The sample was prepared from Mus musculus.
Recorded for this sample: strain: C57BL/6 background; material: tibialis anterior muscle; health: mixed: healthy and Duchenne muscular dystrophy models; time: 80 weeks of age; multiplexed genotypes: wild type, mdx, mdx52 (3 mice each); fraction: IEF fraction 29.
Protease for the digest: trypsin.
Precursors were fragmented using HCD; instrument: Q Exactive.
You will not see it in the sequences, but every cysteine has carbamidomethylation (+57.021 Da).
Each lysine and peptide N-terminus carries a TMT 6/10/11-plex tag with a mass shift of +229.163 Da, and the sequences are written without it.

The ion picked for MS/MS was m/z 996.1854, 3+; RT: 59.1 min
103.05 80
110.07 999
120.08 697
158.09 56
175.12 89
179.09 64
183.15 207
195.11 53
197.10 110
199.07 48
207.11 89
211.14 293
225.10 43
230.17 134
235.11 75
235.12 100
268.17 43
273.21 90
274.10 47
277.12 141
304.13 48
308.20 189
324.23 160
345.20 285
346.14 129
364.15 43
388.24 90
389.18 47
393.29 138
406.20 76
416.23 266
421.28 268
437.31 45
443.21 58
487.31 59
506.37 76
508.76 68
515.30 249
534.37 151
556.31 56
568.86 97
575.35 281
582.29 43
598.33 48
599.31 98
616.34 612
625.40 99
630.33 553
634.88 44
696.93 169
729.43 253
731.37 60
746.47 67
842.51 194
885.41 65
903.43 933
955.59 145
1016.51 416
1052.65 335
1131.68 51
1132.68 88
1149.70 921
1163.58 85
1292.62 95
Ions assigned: 175.12 (y1), 406.20 (y4), 616.34 (y6), 729.43 (y7), 842.51 (y8), 955.59 (y9), 1052.65 (y10), 1149.70 (y11), 575.35 (y11++), 345.20 (b1), 416.23 (b2), 515.30 (b3), 630.33 (b4), 731.37 (b5), 903.43 (b7), 1016.51 (b8), 1163.58 (b9), 1292.62 (b10), 158.09 (y1-NH3), 389.18 (y4-NH3), 598.33 (y6-H2O), 599.31 (y6-NH3), 1131.68 (y11-H2O), 1132.68 (y11-NH3), 634.88 (y12-H2O++), 885.41 (b7-H2O), 388.24 (a2), 487.31 (a3), 183.15 (int(PL-CO)), 195.11 (int(PP)), 197.10 (int(SH-CO)), 207.11 (int(SF-CO)), 211.14 (int(PL)), 225.10 (int(SH)), 235.11 (int(SF)), 235.12 (int(HP)), 268.17 (int(PLG)), 274.10 (int(DTG)), 277.12 (int(FE)), 308.20 (int(PPL)), 324.23 (int(PLI)), 346.14 (int(FES-H2O)), 364.15 (int(FES)), 421.28 (int(PPLI)), 437.31 (int(PLIL)), 534.37 (int(PPLIL)), 110.07 (imm(H)), 120.08 (imm(F)), 230.17 (intact tag)
Peptide call: DAVDTGDIFESFSSHPPLILPLGSSR (confident)
PTMs: only the fixed ones
Calculated monoisotopic mass: 2985.5287 Da
Backbone bonds with an ion: 17 of 25
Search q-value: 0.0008
Protein match: Ras-interacting protein 1 (Rasip1, Q3U0S6)
Protein positions: 891-916